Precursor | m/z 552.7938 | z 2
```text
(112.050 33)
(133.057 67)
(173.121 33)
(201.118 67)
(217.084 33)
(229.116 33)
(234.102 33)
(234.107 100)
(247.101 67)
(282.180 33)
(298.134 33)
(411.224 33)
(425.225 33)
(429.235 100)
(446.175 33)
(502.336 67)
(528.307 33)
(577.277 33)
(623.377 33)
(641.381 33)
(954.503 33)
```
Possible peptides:
  SLVEVLTETN: 90%
Modified residues: none | Molecular formula: C47H81N11O19 | Precursor mass error: +1.8 ppm | Organism: Chlamydomonas reinhardtii | Precursor neutral mass: 1103.573 Da | Peptide ends: one end was not made by the enzyme
Labelled peaks: 133.057 y1; 234.107 y2; 577.277 y5; 201.118 b2; 429.235 b4; 641.381 b6; 282.180 b3-H2O; 411.224 b4-H2O; 623.377 b6-H2O; 954.503 b9-H2O; 229.116 int VE

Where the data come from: Origin (species): Chlamydomonas reinhardtii. Protease for the digest: trypsin. Mass spectrometer used: TripleTOF 5600.